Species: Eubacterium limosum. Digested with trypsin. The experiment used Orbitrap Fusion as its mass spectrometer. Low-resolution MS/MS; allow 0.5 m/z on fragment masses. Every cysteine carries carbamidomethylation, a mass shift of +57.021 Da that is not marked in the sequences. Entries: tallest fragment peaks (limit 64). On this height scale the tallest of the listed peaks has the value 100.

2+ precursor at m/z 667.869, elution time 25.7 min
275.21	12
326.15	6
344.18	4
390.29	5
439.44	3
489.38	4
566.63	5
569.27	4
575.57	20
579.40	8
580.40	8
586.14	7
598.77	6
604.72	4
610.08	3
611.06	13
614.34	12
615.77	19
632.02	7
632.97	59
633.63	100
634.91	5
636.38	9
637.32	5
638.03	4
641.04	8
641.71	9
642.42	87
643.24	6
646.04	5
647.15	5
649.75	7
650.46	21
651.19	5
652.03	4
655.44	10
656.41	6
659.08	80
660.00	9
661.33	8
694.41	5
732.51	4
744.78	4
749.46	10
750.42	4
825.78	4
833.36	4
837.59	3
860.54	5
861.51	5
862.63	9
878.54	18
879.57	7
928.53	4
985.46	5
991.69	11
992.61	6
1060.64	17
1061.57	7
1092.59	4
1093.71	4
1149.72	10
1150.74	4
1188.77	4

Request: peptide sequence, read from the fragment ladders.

The precursor has m/z 667.869 and charge 2+, which gives a neutral mass of 1333.723 Da.

y fragments, read from the C-terminus, starting with one water and one proton (19.018):
y2 275.21: +256.19 = a mass that would fit K/Q + K/Q
y3 390.29: +115.08 = D
y4 489.38: +99.09 = V
y6 749.46: +260.08 = a mass that would fit E + M, or F + L/I, or L/I + M(+15.99), or P + Y
y7 878.54: +129.08 = E
y8 991.69: +113.15 = L/I
y9 1092.59: +100.90 = T
y10 1149.72: +57.13 = G
Last y -> MH+ (whole peptide): 185.01 = a mass that would fit A + N, or G + K/Q

In the b series, reading runs from the N-terminus and begins at a proton (1.007):
b ion 344.18: +343.17 = a gap that this step does not resolve
b ion 1060.64: +716.46 = a gap that this step does not resolve
b ion 1188.77: +128.13 = K/Q
Step from the last b ion to MH+ less water: 127.95 = K/Q

The steps fix {185.01}GTLE{260.08}VD(K/Q)(K/Q), where a mass stands for residues that they leave open. L = Leu or Ile.

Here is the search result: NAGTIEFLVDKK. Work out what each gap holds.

NA weighs 185.080, for the gap of 185.01.
FL weighs 260.152, for the gap of 260.08.
The whole peptide comes to 1333.724 Da, against 1333.723 measured.

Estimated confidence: 0.99
Peak annotations:
275.21  y2
390.29  y3
489.38  y4
749.46  y6
878.54  y7
991.69  y8
1092.59  y9
1149.72  y10
575.57  y10^2
611.06  y11^2
344.18  b4
1060.64  b10
1188.77  b11
732.51  y6-NH3
860.54  y7-H2O
326.15  b4-H2O
569.27  b6-NH3
928.53  b9-NH3
659.08  precursor-H2O^2
750.42  y6 iso1
879.57  y7 iso1
992.61  y8 iso1
1061.57  b10 iso1
1093.71  y9 iso1
1150.74  y10 iso1